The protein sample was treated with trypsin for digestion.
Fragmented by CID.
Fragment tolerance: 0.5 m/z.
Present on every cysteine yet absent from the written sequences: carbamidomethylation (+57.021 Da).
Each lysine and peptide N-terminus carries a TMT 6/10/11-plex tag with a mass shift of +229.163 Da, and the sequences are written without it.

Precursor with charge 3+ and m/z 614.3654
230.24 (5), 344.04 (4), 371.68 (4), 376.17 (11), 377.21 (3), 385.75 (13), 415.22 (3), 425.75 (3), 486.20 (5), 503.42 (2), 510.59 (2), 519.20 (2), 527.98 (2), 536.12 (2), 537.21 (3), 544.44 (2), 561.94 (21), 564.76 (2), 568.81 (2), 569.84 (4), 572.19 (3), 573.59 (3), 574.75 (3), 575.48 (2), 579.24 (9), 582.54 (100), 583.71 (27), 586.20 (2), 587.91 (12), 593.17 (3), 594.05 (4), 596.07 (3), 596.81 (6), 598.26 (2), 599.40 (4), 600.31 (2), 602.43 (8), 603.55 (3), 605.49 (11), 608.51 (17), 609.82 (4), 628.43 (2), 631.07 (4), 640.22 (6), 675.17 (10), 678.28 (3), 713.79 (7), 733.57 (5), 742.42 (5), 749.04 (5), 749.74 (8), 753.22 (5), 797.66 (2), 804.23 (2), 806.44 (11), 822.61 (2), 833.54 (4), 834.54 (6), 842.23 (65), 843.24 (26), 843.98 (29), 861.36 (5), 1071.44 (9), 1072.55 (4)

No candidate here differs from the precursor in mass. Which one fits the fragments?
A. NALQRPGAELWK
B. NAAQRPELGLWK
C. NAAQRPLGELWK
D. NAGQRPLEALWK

Option C, NAAQRPLGELWK. Matched b and y ions per candidate: 14 for A, 15 for B, 18 for C and 11 for D.

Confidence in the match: 99%
What each peak is:
- 344.04: b1
- 376.17: y1
- 377.21: y1+i
- 385.75: b5(2+)
- 415.22: b2
- 486.20: b3
- 519.20: b8(2+)
- 561.94: y2
- 605.49: y8-H2O(2+)
- 608.51: p-H2O(3+)
- 640.22: b10(2+)
- 675.17: y3
- 678.28: y9(2+)
- 713.79: y10(2+)
- 804.23: y4
- 861.36: y5
- 1071.44: y7
- 1072.55: y7+i